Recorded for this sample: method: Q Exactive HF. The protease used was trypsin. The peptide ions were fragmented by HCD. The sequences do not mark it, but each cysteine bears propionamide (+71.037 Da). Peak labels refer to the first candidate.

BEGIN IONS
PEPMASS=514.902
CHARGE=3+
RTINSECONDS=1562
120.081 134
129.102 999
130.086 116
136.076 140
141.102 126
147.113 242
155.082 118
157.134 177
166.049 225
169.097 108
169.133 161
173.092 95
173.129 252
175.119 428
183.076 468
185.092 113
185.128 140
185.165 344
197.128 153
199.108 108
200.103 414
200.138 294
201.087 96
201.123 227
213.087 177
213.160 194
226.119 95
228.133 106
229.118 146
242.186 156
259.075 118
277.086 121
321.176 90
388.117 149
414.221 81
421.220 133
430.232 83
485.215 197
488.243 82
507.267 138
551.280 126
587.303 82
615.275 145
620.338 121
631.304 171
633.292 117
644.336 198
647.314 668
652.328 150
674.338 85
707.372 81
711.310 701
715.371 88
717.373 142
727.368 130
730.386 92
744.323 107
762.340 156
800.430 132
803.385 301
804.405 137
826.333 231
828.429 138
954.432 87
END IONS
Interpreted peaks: 136.076 imm Y, 175.119 y1, 183.076 b2-NH3, 200.103 b2, 421.220 y3-CH4SO, 485.215 y3, 647.314 y5-CH4SO, 711.310 y5, 762.340 y6-CH4SO, 826.333 y6, 954.432 y7
Peptide call: AQEM(+15.99)LKDPEYM(+15.99)R (99%)
Intensity explained: 30% | Bond coverage: 6 of 11 | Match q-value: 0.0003 | Source protein: STI1 domain-containing protein (PANT1444_LOCUS10174, A0A7S0EL26) | Stretches of unproven order: A1-Q2, E3-L5, P8-E9, Y10-M11